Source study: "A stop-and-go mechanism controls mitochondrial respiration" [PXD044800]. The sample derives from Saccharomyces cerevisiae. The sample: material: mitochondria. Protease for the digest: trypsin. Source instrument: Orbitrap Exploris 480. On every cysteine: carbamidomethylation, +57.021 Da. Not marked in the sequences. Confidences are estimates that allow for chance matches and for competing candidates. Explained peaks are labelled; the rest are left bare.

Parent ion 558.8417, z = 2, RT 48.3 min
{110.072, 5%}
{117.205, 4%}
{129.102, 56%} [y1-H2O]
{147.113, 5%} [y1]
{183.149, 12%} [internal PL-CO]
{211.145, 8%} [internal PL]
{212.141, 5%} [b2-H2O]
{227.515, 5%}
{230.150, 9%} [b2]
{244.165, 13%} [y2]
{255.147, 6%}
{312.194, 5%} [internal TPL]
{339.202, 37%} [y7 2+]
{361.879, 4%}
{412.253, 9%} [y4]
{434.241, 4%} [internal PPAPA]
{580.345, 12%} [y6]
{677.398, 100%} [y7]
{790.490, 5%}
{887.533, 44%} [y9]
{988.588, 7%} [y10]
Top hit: KTPLPPAPAPK (99%)
Modified residues: none | Calculated monoisotopic mass: 1115.6703 Da | Error: -1.3 ppm | Bond coverage: 7 of 10 | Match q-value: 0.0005 | Species: Saccharomyces cerevisiae | Observed mass: 1115.669 Da | Peptide ends: one end was not made by the enzyme | Residues whose order the peaks leave open: P3-L4, P6-A7, P8-A9